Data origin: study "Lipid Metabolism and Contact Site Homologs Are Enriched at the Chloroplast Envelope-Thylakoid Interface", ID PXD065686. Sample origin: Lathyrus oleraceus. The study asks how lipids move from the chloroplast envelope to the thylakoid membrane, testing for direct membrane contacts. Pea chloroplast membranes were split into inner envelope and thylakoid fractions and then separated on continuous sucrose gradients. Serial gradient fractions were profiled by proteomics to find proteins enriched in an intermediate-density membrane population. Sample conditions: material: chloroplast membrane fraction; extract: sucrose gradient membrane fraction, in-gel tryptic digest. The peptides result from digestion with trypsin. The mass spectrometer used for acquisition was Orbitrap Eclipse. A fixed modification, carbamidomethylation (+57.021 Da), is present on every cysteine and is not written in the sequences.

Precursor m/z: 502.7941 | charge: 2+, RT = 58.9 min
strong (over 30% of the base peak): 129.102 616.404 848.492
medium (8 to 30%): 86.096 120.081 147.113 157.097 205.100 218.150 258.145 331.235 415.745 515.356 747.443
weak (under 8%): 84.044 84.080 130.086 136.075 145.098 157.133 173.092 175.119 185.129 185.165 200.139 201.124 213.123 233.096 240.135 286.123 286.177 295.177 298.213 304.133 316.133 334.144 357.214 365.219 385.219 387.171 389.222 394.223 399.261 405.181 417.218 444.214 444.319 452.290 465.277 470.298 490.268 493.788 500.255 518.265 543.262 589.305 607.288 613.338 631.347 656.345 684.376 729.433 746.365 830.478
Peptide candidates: {"GVTMTAILAK": 0.50, "GVTMTALLAK": 0.50}
Measured neutral mass: 1003.574 Da
Identified fragments under the best match: immonium K-NH3 = 84.080 | immonium L/I = 86.096 | a2 = 129.102 | y1-NH3 = 130.086 | internal TA-CO = 145.098 | y1 = 147.113 | b2 = 157.097 | internal AI-CO = 157.133 | internal TA = 173.092 | internal AI = 185.129 | y2-H2O = 200.139 | y2-NH3 = 201.124 | internal TM-CO = 205.100 | y2 = 218.150 | internal TM = 233.096 | b3-H2O = 240.135 | b3 = 258.145 | internal MTA-H2O = 286.123 | internal TAI = 286.177 | internal AIL = 298.213 | internal MTA = 304.133 | internal TMT-H2O = 316.133 | y3 = 331.235 | internal TMT = 334.144 | y7-H2O^2+ = 365.219 | internal TAIL = 399.261 | internal TMTA = 405.181 | y8-H2O^2+ = 415.745 | internal MTAI = 417.218 | y4 = 444.319 | y9-H2O^2+ = 465.277 | precursor-H2O^2+ = 493.788 | y5 = 515.356 | b6-H2O = 543.262 | y6 = 616.404 | b7-H2O = 656.345 | y7-H2O = 729.433 | y7 = 747.443 | y8-H2O = 830.478 | y8 = 848.492